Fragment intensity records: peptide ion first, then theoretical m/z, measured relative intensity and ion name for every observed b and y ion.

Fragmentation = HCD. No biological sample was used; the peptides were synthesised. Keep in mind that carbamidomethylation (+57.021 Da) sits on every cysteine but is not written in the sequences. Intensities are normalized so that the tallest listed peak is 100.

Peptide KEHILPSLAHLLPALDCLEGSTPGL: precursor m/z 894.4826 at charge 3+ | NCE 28
132.102 = 3 [y1], 189.123 = 2 [y2], 286.176 = 100 [y3],
387.224 = 7 [y4], 508.288 = 2 [b4], 563.822 = 4 [b10++],
620.364 = 11 [b11++], 621.372 = 6 [b5], 676.906 = 11 [b12++],
760.951 = 4 [b14++], 817.493 = 7 [b15++], 875.007 = 6 [b16++],
955.022 = 13 [b17++], 1011.564 = 8 [b18++], 1076.085 = 8 [b19++],
1104.596 = 7 [b20++], 1126.637 = 3 [b10], 1148.112 = 7 [b21++],
1198.636 = 14 [b22++], 1352.805 = 3 [b12]

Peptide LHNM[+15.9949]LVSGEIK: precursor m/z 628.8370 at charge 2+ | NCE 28
147.113 = 19 [y1], 251.150 = 100 [b2], 260.197 = 28 [y2],
365.193 = 10 [b3], 446.261 = 3 [y4], 512.229 = 6 [b4],
533.293 = 18 [y5], 572.295 = 97 [y10++], 625.313 = 7 [b5],
632.361 = 25 [y6], 724.381 = 11 [b6], 745.445 = 10 [y7],
868.435 = 2 [b8], 892.481 = 15 [y8], 997.477 = 22 [b9],
1006.524 = 93 [y9], 1110.561 = 7 [b10]

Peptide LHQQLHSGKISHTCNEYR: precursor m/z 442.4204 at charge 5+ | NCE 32
175.119 = 45 [y1], 251.150 = 65 [b2], 338.182 = 100 [y2],
379.209 = 20 [b3], 381.552 = 2 [b10+++], 422.725 = 6 [b7++],
436.544 = 3 [y10+++], 451.236 = 6 [b8++], 456.249 = 19 [b12+++],
467.225 = 31 [y3], 489.932 = 11 [b13+++], 507.267 = 28 [b4],
515.283 = 13 [b9++], 530.248 = 7 [y13+++], 533.722 = 4 [y8++],
543.276 = 8 [b14+++], 581.268 = 24 [y4], 590.264 = 3 [y9++],
620.352 = 8 [b5], 726.338 = 6 [y12++], 741.298 = 5 [y5],
842.346 = 7 [y6]